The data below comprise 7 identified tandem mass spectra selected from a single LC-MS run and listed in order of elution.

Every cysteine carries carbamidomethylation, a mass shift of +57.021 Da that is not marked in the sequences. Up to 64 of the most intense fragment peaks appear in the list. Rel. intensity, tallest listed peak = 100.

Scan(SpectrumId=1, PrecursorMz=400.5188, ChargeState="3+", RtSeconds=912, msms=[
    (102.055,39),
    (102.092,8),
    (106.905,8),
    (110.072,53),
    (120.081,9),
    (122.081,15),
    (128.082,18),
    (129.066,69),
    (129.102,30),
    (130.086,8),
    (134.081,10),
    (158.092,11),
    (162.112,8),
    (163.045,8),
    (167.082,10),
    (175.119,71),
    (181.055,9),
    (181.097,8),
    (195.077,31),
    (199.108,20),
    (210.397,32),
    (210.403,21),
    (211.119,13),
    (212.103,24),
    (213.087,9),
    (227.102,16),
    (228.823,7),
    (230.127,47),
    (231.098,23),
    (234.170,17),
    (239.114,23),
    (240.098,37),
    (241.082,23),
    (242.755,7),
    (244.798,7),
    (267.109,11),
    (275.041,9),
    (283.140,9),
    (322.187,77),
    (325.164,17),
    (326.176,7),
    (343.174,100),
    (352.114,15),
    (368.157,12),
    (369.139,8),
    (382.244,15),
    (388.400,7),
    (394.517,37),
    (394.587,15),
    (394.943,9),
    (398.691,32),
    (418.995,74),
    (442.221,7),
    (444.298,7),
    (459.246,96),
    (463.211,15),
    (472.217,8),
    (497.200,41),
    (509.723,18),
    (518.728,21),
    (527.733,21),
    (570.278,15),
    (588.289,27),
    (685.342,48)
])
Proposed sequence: QQEEPEHFR
Probability correct: 99%
Competing matches: -
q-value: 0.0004
Species: Escherichia coli
Residues whose order the peaks leave open: none
Ion assignments: 102.055 -> imm E | 110.072 -> imm H | 120.081 -> imm F | 158.092 -> y1-NH3 | 175.119 -> y1 | 199.108 -> EP-CO internal | 227.102 -> EP internal | 230.127 -> y3++ | 239.114 -> b2-H2O | 240.098 -> b2-NH3 | 267.109 -> EH internal | 322.187 -> y2 | 343.174 -> y5++ | 368.157 -> b3-H2O | 369.139 -> b3-NH3 | 394.517 -> parent-H2O+++ | 398.691 -> y6-H2O++ | 442.221 -> y3-NH3 | 459.246 -> y3 | 463.211 -> y7-H2O++ | 472.217 -> y7++ | 497.200 -> b4-H2O | 527.733 -> y8-NH3++ | 570.278 -> y4-H2O | 588.289 -> y4 | 685.342 -> y5

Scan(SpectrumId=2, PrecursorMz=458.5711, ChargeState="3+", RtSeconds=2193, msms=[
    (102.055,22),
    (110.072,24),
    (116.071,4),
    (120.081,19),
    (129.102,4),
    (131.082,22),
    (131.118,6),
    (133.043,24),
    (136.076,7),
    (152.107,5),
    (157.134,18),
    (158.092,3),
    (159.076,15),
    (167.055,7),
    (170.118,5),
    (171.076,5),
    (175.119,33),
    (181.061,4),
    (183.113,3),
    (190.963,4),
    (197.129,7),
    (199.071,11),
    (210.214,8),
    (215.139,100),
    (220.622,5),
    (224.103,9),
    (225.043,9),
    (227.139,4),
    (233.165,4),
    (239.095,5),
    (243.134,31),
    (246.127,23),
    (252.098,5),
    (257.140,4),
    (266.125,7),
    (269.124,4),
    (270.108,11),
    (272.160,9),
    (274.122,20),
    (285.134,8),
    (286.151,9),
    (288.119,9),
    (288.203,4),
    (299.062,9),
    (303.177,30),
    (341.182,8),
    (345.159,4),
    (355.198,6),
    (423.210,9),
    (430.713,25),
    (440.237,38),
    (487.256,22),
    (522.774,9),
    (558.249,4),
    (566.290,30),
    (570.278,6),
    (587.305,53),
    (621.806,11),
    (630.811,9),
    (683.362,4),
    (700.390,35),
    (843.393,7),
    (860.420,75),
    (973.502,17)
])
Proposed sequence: LESAICLFHQR
Probability correct: 99%
Competing matches: -
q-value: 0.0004
Species: Escherichia coli
Residues whose order the peaks leave open: none
Ion assignments: 102.055 -> imm E | 110.072 -> imm H | 120.081 -> imm F | 131.082 -> SA-CO internal | 133.043 -> imm C(cam) | 158.092 -> y1-NH3 | 159.076 -> SA internal | 175.119 -> y1 | 215.139 -> a2 | 220.622 -> y3++ | 243.134 -> b2 | 246.127 -> IC-CO internal | 257.140 -> FH-CO internal | 266.125 -> HQ internal | 270.108 -> ESA-H2O internal | 272.160 -> SAI internal | 274.122 -> IC internal | 285.134 -> FH internal | 286.151 -> y2-NH3 | 288.119 -> ESA internal | 303.177 -> y2 | 345.159 -> AIC internal | 423.210 -> y3-NH3 | 430.713 -> y6++ | 440.237 -> y3 | 487.256 -> y7++ | 522.774 -> y8++ | 558.249 -> CLFH internal | 566.290 -> y9++ | 570.278 -> y4-NH3 | 587.305 -> y4 | 621.806 -> y10-H2O++ | 630.811 -> y10++ | 683.362 -> y5-NH3 | 700.390 -> y5 | 843.393 -> y6-NH3 | 860.420 -> y6 | 973.502 -> y7

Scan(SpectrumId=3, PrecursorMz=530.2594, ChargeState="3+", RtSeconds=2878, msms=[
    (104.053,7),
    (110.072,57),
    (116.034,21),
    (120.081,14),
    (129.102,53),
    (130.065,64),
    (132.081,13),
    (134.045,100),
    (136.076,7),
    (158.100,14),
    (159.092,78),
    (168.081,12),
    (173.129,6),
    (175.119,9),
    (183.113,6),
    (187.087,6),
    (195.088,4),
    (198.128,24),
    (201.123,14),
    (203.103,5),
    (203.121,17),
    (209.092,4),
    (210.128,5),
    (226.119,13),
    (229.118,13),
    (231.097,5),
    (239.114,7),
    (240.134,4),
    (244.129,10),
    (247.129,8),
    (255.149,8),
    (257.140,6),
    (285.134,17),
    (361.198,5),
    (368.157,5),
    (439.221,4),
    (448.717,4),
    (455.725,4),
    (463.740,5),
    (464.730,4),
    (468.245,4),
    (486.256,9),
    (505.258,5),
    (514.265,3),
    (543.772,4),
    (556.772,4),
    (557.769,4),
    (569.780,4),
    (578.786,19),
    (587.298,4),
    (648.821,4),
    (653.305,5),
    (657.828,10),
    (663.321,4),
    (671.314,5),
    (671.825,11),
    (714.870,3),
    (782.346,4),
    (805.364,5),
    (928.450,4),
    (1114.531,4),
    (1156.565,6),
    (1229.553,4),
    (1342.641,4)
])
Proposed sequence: IDKEGVFHTEWLD
Probability correct: 99%
Competing matches: -
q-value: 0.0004
Species: Escherichia coli
Residues whose order the peaks leave open: I1-D2, K3-E4, G5-H8
Ion assignments: 110.072 -> imm H | 116.034 -> y1-H2O | 120.081 -> imm F | 134.045 -> y1 | 159.092 -> imm W | 201.123 -> a2 | 203.103 -> TE-CO internal | 229.118 -> b2 | 231.097 -> TE internal | 239.114 -> HT internal | 244.129 -> DK internal | 247.129 -> y2 | 257.140 -> FH-CO internal | 285.134 -> FH internal | 368.157 -> HTE internal | 463.740 -> b8++ | 468.245 -> b4-H2O | 486.256 -> b4 | 505.258 -> b9-H2O++ | 514.265 -> b9++ | 569.780 -> b10-H2O++ | 578.786 -> b10++ | 671.825 -> b11++ | 782.346 -> y6-H2O | 1156.565 -> b10 | 1342.641 -> b11

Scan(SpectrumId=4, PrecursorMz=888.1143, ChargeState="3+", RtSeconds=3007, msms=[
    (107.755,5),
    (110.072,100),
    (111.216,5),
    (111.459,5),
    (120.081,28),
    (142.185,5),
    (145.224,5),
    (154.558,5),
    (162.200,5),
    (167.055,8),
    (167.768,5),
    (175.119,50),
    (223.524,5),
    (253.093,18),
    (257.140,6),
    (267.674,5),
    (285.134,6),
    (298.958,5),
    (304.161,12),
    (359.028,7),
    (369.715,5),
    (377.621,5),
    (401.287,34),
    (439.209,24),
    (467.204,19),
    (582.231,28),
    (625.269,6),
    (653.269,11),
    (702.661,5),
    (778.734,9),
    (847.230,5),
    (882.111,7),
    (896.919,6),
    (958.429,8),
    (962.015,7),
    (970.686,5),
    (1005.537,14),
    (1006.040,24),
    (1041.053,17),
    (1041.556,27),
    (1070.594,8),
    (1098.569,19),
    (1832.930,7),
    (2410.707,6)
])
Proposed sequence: [Gln->pyro-Glu]-QAFHDASFMLRPAHQQQVADILR
Probability correct: 90%
Competing matches: -
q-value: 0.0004
Species: Escherichia coli
Residues whose order the peaks leave open: Q1-H4, F8-H14, Q15-D20
Ion assignments: 110.072 -> imm H | 120.081 -> imm F | 175.119 -> y1 | 253.093 -> HD internal | 257.140 -> FH-CO internal | 285.134 -> FH internal | 401.287 -> y3 | 439.209 -> a4 | 467.204 -> b4 | 582.231 -> b5 | 625.269 -> a6 | 653.269 -> b6 | 882.111 -> parent-H2O+++ | 962.015 -> y16++ | 1005.537 -> y17++ | 1006.040 -> y17++ M+1 | 1041.053 -> y18++ | 1041.556 -> y18++ M+1 | 1070.594 -> y9 | 1098.569 -> y19++

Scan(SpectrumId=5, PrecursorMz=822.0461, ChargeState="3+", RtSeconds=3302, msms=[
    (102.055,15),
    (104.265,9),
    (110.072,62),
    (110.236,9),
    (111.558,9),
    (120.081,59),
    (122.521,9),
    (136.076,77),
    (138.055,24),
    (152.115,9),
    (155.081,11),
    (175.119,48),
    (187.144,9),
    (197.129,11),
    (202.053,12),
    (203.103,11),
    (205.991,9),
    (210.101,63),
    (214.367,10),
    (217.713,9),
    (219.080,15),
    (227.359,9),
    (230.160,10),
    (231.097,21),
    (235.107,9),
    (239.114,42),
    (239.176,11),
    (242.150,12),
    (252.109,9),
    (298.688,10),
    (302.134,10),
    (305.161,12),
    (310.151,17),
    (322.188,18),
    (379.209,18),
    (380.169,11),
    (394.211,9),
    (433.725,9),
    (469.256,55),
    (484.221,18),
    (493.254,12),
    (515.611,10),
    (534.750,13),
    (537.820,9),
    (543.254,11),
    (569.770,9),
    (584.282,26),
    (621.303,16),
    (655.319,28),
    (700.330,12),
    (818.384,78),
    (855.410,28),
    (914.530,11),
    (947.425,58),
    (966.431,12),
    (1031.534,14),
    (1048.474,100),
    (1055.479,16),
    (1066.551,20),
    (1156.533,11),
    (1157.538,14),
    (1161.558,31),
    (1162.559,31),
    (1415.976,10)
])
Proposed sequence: LQHNQAYTEAM[Oxidation]LTEYADFFR
Probability correct: 99%
Competing matches: -
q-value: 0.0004
Species: Escherichia coli
Residues whose order the peaks leave open: L1-Q2, Q5-Y7, T8-E9
Ion assignments: 102.055 -> imm E | 110.072 -> imm H | 120.081 -> imm F | 136.076 -> imm Y | 175.119 -> y1 | 203.103 -> TE-CO internal | 219.080 -> AM[Oxidation] internal | 231.097 -> TE internal | 235.107 -> AY internal | 242.150 -> b2 | 252.109 -> HN internal | 302.134 -> TEA internal | 305.161 -> y2-NH3 | 322.188 -> y2 | 379.209 -> b3 | 380.169 -> QHN internal | 469.256 -> y3 | 493.254 -> b4 | 543.254 -> b9++ | 569.770 -> b10-H2O++ | 584.282 -> y4 | 655.319 -> y5 | 818.384 -> y6 | 855.410 -> b7 | 947.425 -> y7 | 1048.474 -> y8 | 1156.533 -> b10 | 1157.538 -> b10 M+1 | 1161.558 -> y9 | 1162.559 -> y9 M+1

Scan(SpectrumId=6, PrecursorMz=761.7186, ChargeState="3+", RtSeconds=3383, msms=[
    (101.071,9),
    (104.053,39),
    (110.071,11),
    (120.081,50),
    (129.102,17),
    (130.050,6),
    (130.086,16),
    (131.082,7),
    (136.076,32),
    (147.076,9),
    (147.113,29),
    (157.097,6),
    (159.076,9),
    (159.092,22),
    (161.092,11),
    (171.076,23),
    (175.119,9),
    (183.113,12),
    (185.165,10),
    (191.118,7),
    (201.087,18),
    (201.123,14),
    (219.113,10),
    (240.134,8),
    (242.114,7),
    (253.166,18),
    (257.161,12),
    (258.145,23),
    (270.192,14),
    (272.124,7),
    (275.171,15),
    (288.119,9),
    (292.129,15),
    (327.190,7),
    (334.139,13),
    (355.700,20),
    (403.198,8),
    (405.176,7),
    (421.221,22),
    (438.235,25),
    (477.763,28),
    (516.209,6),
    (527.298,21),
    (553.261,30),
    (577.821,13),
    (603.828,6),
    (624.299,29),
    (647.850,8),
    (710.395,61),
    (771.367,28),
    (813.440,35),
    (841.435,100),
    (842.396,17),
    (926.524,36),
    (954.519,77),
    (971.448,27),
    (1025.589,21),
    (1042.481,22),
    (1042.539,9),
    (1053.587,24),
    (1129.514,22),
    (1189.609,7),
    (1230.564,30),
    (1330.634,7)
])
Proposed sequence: LRPSGAAGMLVTSAEAFADYQK
Probability correct: 99%
Competing matches: -
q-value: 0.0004
Species: Escherichia coli
Residues whose order the peaks leave open: L1-R2, P3-A7
Ion assignments: 101.071 -> imm Q | 104.053 -> imm M | 120.081 -> imm F | 129.102 -> y1-H2O | 130.086 -> y1-NH3 | 131.082 -> SA-CO internal | 136.076 -> imm Y | 147.113 -> y1 | 159.076 -> SA internal | 175.119 -> b3-H2O++ | 183.113 -> VT-H2O internal | 191.118 -> AF-CO internal | 201.087 -> AE internal | 201.123 -> VT internal | 219.113 -> AF internal | 242.114 -> PSG internal | 253.166 -> b2-NH3 | 257.161 -> y2-H2O | 258.145 -> y2-NH3 | 270.192 -> b2 | 272.124 -> AEA internal | 275.171 -> y2 | 288.119 -> SAE internal | 292.129 -> YQ internal | 327.190 -> b7++ | 334.139 -> FAD internal | 355.700 -> b8++ | 405.176 -> AFAD internal | 421.221 -> b9++ | 438.235 -> y3 | 477.763 -> b10++ | 527.298 -> b11++ | 553.261 -> y4 | 577.821 -> b12++ | 624.299 -> y5 | 647.850 -> b14-H2O++ | 710.395 -> b8 | 771.367 -> y6 | 813.440 -> a9 | 841.435 -> b9 | 842.396 -> y7 | 926.524 -> a10 | 954.519 -> b10 | 971.448 -> y8 | 1025.589 -> a11 | 1042.481 -> y9 | 1053.587 -> b11 | 1129.514 -> y10 | 1230.564 -> y11

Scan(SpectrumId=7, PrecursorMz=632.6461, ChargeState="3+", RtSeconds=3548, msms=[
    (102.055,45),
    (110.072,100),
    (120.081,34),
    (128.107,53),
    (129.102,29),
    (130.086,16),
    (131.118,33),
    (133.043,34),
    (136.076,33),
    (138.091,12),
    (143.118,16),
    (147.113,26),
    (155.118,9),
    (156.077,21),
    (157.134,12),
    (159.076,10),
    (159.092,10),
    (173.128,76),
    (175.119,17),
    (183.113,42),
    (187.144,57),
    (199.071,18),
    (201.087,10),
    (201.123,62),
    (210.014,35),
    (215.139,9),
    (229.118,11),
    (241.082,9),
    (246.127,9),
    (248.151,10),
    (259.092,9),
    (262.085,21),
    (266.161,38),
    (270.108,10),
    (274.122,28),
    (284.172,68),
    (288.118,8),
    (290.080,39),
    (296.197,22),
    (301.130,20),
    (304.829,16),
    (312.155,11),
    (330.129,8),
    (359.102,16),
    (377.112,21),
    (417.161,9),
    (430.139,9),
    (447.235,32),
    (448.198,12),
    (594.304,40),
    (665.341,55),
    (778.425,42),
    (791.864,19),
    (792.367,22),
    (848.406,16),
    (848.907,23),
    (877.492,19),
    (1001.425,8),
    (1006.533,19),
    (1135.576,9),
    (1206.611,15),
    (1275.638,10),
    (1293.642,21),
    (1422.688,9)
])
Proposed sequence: VTLCESAEEVLAFYHK
Probability correct: 99%
Competing matches: -
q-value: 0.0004
Species: Escherichia coli
Residues whose order the peaks leave open: V1-T2
Ion assignments: 102.055 -> imm E | 110.072 -> imm H | 120.081 -> imm F | 129.102 -> y1-H2O | 130.086 -> y1-NH3 | 133.043 -> imm C(cam) | 136.076 -> imm Y | 147.113 -> y1 | 159.076 -> SA internal | 173.128 -> a2 | 183.113 -> b2-H2O | 187.144 -> TL-CO internal | 201.087 -> AE internal | 201.123 -> b2 | 215.139 -> TL internal | 229.118 -> EV internal | 241.082 -> EE-H2O internal | 246.127 -> LC-CO internal | 259.092 -> EE internal | 262.085 -> CE-CO internal | 266.161 -> y2-H2O | 270.108 -> ESA-H2O internal | 274.122 -> LC internal | 284.172 -> y2 | 288.118 -> ESA internal | 290.080 -> CE internal | 296.197 -> b3-H2O | 301.130 -> YH internal | 330.129 -> AEE internal | 359.102 -> CES-H2O internal | 377.112 -> CES internal | 417.161 -> ESAE internal | 447.235 -> y3 | 448.198 -> FYH internal | 594.304 -> y4 | 665.341 -> y5 | 778.425 -> y6 | 791.864 -> y13++ | 792.367 -> y13++ M+1 | 848.406 -> y14++ | 848.907 -> y14++ M+1 | 877.492 -> y7 | 1001.425 -> b9-H2O | 1006.533 -> y8 | 1135.576 -> y9 | 1206.611 -> y10 | 1275.638 -> y11-H2O | 1293.642 -> y11 | 1422.688 -> y12

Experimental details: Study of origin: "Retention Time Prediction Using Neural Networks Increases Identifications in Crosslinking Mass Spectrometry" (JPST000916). The sample derives from Escherichia coli. The study develops a neural network (xiRT) to predict chromatographic retention times of crosslinked peptides and uses them to rescore crosslink identifications. Data come from a DSS-crosslinked E. coli lysate separated by SEC, SCX, hSAX and reversed-phase chromatography, and from a crosslinked Fanconi anaemia monoubiquitin ligase complex separated by SCX and reversed phase. E. coli K-12 lysate SEC-fractionated, crosslinked with DSS, pooled, reduced/alkylated, LysC/trypsin digested, SCX and hSAX fractionated; nano-RP C18 50 cm LC, Q Exactive HF (or Fusion Lumos), top10 stepped-HCD, precursors z=3-6. Sample conditions: strain: K-12 BW25113; material: cell lysate (soluble high molecular weight proteome); treatment: crosslinked with disuccinimidyl suberate; extract: SEC fractions pooled, SCX and hSAX fractionation; fraction: SCX 18, hSAX 10. The peptides result from digestion with trypsin.